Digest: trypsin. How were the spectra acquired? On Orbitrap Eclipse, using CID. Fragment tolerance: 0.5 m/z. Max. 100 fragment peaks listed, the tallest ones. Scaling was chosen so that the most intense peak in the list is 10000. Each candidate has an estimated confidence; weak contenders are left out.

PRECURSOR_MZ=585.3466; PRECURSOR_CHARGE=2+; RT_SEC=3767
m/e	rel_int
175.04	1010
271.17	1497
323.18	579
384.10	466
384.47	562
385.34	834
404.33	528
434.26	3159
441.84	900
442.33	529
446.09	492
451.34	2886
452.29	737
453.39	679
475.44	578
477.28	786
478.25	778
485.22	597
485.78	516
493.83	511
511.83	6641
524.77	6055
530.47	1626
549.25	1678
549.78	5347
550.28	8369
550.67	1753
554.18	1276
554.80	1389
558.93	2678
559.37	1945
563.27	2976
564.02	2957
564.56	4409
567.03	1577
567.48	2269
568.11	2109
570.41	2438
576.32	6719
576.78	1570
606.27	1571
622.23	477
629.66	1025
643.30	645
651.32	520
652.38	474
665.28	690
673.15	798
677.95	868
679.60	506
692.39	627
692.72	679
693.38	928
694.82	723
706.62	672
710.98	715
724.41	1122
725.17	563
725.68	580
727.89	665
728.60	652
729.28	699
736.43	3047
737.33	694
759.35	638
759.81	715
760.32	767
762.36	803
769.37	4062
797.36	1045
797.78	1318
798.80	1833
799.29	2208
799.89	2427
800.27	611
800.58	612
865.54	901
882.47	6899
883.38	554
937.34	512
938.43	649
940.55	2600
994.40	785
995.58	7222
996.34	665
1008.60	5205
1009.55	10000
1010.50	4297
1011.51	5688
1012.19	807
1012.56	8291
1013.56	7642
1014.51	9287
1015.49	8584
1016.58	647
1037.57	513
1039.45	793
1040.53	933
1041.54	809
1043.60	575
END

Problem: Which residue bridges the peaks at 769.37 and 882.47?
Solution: The residue matching the gap of 113.10 is leucine or isoleucine (L/I), residue mass 113.08.

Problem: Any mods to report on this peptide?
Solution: Yes. Modification(s): a TMTpro tag on the N-terminus.

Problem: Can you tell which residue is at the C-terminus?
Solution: R, that is, arginine.

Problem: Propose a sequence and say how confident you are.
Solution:
  [+304.2071]-ETAYLLR (prob. 90%)

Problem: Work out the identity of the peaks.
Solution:
mz,ion
175.04,y1
271.17,y2-NH3
434.26,b1
576.32,precursor-H2O 2+
606.27,b3
736.43,y6
737.33,y6 isotope
769.37,b4
882.47,b5
883.38,b5 isotope
995.58,b6

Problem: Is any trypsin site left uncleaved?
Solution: It has none.

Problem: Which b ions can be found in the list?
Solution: b1, b3, b4, b5 and b6.

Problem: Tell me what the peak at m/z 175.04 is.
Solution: What appears at m/z 175.04 is y1, namely the last residue (R), charge 1+.